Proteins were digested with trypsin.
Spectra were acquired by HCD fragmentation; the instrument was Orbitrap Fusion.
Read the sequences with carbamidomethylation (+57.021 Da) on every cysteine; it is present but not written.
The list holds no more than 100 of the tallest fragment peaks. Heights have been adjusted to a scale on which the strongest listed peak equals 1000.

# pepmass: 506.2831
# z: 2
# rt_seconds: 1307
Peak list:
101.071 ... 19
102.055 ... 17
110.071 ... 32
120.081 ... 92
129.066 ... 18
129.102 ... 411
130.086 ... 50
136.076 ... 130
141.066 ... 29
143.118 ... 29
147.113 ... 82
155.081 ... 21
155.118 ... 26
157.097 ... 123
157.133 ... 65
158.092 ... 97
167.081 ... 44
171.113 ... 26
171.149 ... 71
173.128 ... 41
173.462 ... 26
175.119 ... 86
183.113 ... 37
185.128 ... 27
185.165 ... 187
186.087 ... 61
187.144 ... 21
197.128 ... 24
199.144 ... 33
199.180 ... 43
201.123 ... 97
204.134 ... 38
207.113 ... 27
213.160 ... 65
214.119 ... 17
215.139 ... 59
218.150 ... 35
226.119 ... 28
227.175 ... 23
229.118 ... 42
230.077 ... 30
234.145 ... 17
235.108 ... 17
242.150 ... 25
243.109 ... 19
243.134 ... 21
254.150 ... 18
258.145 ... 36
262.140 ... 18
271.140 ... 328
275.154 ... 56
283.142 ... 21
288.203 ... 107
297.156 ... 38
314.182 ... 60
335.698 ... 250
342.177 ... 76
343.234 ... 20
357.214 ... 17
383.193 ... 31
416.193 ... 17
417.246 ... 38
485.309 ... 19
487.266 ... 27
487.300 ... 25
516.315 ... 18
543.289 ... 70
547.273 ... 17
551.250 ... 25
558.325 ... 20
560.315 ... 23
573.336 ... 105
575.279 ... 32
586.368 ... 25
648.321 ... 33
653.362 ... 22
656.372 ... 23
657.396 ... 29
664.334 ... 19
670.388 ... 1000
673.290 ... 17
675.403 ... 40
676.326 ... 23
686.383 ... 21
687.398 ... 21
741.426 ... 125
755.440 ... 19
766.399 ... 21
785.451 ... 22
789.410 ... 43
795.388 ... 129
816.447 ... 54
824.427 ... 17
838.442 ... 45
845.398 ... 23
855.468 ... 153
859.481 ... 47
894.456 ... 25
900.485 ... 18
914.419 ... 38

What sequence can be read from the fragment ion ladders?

The 2+ precursor ion, m/z 506.2831, has neutral mass 1010.552 Da.

y series, C-terminal end first, starting from the mass of water plus a proton (19.018):
y1 175.119: +156.101 = R
y2 288.203: +113.084 = L/I
y3 417.246: +129.043 = E
y4 516.315: +99.069 = V
y5 573.336: +57.021 = G
y6 670.388: +97.052 = P
y7 741.426: +71.038 = A
y8 855.468: +114.042 = N
Mass difference, last y ion to MH+: 156.09 = a gap, perhaps R, or G + V

b-ion series, N-terminus onward, starting at 1.007 (a proton):
b(n) 157.097: +156.090 = a gap, perhaps R, or G + V
b(n) 271.140: +114.043 = N
b(n) 342.177: +71.037 = A

Sequence with mass gaps: <156.090>NAPGVELR. Mass does not tell L from I, so L stands for either.

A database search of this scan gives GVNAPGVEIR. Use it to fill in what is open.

The gap of 156.090 is GV, calculated 156.090.
The whole peptide comes to 1010.551 Da, against 1010.552 measured.

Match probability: 0.99
Assignments:
* 670.388 = y6
* 129.102 = a2
* 271.140 = b3
* 335.698 = y6++
* 855.468 = y8
* 741.426 = y7
* 157.097 = b2
* 288.203 = y2
* 573.336 = y5
* 201.123 = VE-CO internal
* 158.092 = y1-NH3
* 175.119 = y1
* 342.177 = b4
* 186.087 = NA internal
* 314.182 = a4
* 215.139 = EI-CO internal
* 838.442 = y8-NH3
* 229.118 = VE internal
* 417.246 = y3
* 383.193 = PGVE internal
* 226.119 = APG internal
* 653.362 = y6-NH3
* 243.134 = EI internal
* 155.081 = PG internal
* 283.142 = NAP internal
* 254.150 = PGV internal
* 516.315 = y4
* 102.055 = immonium E
* 214.119 = VN internal